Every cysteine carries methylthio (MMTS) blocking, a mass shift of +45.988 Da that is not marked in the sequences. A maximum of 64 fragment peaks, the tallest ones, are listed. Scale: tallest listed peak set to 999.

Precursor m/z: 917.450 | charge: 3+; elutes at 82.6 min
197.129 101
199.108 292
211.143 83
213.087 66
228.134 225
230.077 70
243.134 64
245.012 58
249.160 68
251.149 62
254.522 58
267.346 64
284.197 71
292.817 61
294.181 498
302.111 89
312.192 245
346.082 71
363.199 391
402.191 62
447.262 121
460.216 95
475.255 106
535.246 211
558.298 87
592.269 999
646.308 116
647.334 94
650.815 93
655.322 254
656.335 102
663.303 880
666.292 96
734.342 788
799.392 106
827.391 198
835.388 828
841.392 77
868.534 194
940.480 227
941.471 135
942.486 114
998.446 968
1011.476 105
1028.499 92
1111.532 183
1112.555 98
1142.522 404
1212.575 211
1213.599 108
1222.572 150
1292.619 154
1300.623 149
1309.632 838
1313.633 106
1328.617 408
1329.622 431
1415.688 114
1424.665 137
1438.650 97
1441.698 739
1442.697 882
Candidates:
- VSLQMMHISDWLPTLYTAAGGDTSR - 99%
Modified residues: none
Elemental formula: C120H188N32O38S2
Calculated monoisotopic mass: 2749.3204 Da
Precursor neutral mass: 2749.328 Da
Order not shown by the fragments: V1-H7, S9-D10, G21-D22, T23-R25
Ion assignments:
m/z 363.20: y3+
m/z 535.25: y5+
m/z 592.27: y6+
m/z 663.30: y7+
m/z 734.34: y8+
m/z 835.39: y9+
m/z 998.45: y10+
m/z 1111.53: y11+
m/z 1212.58: y12+
m/z 1309.63: y13+
m/z 655.32: y13++
m/z 827.39: b7+
m/z 940.48: b8+
m/z 1142.52: b10+
m/z 1328.62: b11+
m/z 1441.70: b12+
m/z 460.22: y4-H2O+
m/z 1292.62: y13-NH3+
m/z 646.31: y13-H2O++
m/z 1424.67: b12-NH3+
m/z 799.39: a7+
m/z 1300.62: a11+
m/z 199.11: internal PT
m/z 211.14: internal LP
m/z 230.08: internal GGD
m/z 251.15: internal HI
m/z 294.18: internal LPT-H2O
m/z 302.11: internal DW
m/z 312.19: internal LPT
m/z 475.26: internal PTLY
m/z 1329.62: b11+ isotope
m/z 1442.70: b12+ isotope

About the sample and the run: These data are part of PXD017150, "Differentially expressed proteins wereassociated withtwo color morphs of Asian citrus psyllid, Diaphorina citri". Taxon: Diaphorina citri. Proteolytic enzyme: trypsin. Spectrometer: Q Exactive.